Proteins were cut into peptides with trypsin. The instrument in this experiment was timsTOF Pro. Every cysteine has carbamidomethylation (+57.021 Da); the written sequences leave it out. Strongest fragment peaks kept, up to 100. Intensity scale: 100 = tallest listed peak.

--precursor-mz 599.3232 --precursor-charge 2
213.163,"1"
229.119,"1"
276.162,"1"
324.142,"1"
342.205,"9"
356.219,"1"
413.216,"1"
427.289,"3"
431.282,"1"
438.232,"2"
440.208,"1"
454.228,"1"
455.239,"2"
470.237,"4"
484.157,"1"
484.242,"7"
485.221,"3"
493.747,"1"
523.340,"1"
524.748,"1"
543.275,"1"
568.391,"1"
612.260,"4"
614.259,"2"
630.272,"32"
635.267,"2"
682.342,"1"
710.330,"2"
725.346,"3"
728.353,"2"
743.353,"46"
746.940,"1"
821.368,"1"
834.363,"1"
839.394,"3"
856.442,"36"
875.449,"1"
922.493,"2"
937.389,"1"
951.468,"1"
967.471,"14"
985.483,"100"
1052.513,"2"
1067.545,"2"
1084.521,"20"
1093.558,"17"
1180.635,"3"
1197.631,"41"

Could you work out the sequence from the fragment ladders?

With a charge of 2+, the precursor at m/z 599.3232 amounts to 1196.632 Da as a neutral molecule.

Start at 19.018 (water plus a proton) and follow the y series from the C-terminus:
y2 276.162: +257.144 = tentatively E + K, or R + T, order unknown
y3 413.216: +137.054 = H
y4 470.237: +57.021 = G
y5 630.272: +160.035 = C(+57.02)
y6 743.353: +113.081 = L/I
y7 856.442: +113.089 = L/I
y8 985.483: +129.041 = E
Gap from the last y ion to MH+: 212.16 = tentatively L/I + V, order unknown

Beginning at a proton (1.007), read the b ions from the N-terminus:
b2 213.163: +212.156 = tentatively L/I + V, order unknown
b3 342.205: +129.042 = E
b ion 922.493: +580.288 = an unread stretch
(MH+ - H2O) less the final b ion: 257.14 = tentatively A + W, or E + K, or R + T, order unknown

So far the sequence reads [gap 212.156]ELLCGH[gap 257.144], with masses in place of the unread parts. Each L may be isoleucine.

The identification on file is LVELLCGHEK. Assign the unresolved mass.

LV weighs 212.152, for the gap of 212.156.
EK weighs 257.138, for the gap of 257.144.
The whole peptide comes to 1196.622 Da, against 1196.632 measured.

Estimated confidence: 0.99
What each peak is: {"276.162": "y2", "413.216": "y3", "470.237": "y4", "630.272": "y5", "743.353": "y6", "856.442": "y7", "985.483": "y8", "213.163": "b2", "342.205": "b3", "922.493": "b8", "612.260": "y5-18", "725.346": "y6-18", "967.471": "y8-18", "484.242": "y8-18(2+)", "1067.545": "y9-17", "1197.631": "parent", "229.119": "int(VE)", "356.219": "int(ELL)"}